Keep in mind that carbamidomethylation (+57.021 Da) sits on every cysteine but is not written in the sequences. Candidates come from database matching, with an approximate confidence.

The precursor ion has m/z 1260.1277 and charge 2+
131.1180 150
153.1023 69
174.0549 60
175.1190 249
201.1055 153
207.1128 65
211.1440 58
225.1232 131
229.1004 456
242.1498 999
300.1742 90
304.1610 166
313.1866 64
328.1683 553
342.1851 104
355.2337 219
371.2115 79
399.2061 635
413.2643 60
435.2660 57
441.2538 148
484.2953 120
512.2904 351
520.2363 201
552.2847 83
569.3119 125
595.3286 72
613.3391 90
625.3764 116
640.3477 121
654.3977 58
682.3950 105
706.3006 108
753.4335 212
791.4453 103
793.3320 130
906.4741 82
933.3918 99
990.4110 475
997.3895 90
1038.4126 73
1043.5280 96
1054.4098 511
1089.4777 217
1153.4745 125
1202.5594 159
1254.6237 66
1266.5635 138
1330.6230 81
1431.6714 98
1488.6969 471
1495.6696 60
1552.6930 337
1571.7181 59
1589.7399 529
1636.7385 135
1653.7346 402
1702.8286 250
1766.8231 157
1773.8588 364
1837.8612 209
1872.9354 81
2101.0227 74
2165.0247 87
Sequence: LQLPMVAITGTQLVGGM(ox)SGESEER
Estimated probability: 0.99
PTMs: oxidation on M17; Theoretical neutral mass: 2518.2407 Da; Intensity explained: 78%; Cleavages seen: 16 of 23; Neutral mass: 2518.241 Da; Order not fixed by the main ion series: L1-Q2, P4-V6, T11-Q12, G16-M17, G19-E20, S21-E22
Assigned peaks:
242.1498 b2
399.2061 PMVA internal
328.1683 PMV internal
1589.7399 y16-CH4SO
1054.4098 y10
990.4110 y10-CH4SO
1488.6969 y15-CH4SO
1653.7346 y16
1773.8588 y18-CH4SO
512.2904 PMVAI internal
1552.6930 y15
1702.8286 y17-CH4SO
175.1190 y1
355.2337 b3
1089.4777 y11-CH4SO
753.4335 b7
1837.8612 y18
520.2363 y4
304.1610 y2
1202.5594 y12-CH4SO
1766.8231 y17
441.2538 LPMV internal
1266.5635 y12
225.1232 b2-NH3
793.3320 y7
1153.4745 y11
706.3006 y6
682.3950 b6
342.1851 LPM internal
933.3918 y9-CH4SO
1431.6714 y14-CH4SO
997.3895 y9
613.3391 PMVAIT internal
2165.0247 y21
1330.6230 y13-CH4SO
1872.9354 y19-CH4SO
2101.0227 y21-CH4SO
1495.6696 y14
654.3977 a6

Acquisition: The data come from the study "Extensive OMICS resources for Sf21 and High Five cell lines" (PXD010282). Species in the dataset: Spodoptera frugiperda and Trichoplusia ni. The sample: strain: Sf21; material: cells; extract: tryptic peptides, high pH reversed-phase prefractionated; method: MaxQuant Andromeda peak list, HCD FTMS. Protein cleavage by trypsin. Fragment m/z values are singly charged equivalents where a charge could be assigned, and as recorded otherwise.